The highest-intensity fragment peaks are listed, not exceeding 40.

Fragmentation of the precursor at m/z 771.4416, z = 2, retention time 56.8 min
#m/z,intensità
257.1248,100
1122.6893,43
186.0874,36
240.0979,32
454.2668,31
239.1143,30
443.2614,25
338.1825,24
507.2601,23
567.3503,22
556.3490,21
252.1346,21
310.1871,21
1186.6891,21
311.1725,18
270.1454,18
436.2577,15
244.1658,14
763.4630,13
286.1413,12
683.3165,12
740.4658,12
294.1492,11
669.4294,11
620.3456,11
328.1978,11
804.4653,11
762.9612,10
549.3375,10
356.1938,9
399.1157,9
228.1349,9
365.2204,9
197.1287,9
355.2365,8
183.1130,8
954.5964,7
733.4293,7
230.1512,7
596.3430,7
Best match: QGAVPATIAIIGGVM[Oxidation]K
Reliability: 0.99
Mods: oxidation on M15
Elemental formula: C68H120N18O20S
Calculated monoisotopic mass: 1540.8647 Da
Intensity explained: 78%
Bonds covered: 8 of 15
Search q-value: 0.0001
Residues whose order the peaks leave open: Q1-G2, P5-I8, G12-V14, M15-K16
Fragment ions:
m/z 186.0874: b2+
m/z 197.1287: VP internal
m/z 228.1349: GAV internal
m/z 230.1512: y2-CH4SO+
m/z 239.1143: b3-H2O+
m/z 240.0979: b3-NH3+
m/z 252.1346: PAT-H2O internal
m/z 257.1248: b3+
m/z 270.1454: PAT internal
m/z 294.1492: y2+
m/z 328.1978: a4+
m/z 338.1825: b4-H2O+
m/z 355.2365: AIIG internal
m/z 356.1938: b4+
m/z 443.2614: y5-CH4SO+
m/z 454.2668: PATIA internal
m/z 507.2601: y5+
m/z 556.3490: y6-CH4SO+
m/z 567.3503: PATIAI internal
m/z 620.3456: y6+
m/z 669.4294: y7-CH4SO+
m/z 733.4293: y7+
m/z 740.4658: y8-CH4SO+
m/z 804.4653: y8+
m/z 954.5964: y10-CH4SO+
m/z 1122.6893: y12-CH4SO+
m/z 1186.6891: y12+

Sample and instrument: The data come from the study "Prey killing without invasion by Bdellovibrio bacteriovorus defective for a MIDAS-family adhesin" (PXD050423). Experimental condition: organism: Escherichia coli prey with Bdellovibrio bacteriovorus predator; strain: B. bacteriovorus HD100 Δbd0875 on E. coli S17-1; material: empty bdelloplasts enriched by Percoll gradient; genotype: predator deletion of bd0875 (MIDAS adhesin). The protein sample was treated with trypsin for digestion. Note that the data were acquired on Q Exactive with HCD fragmentation.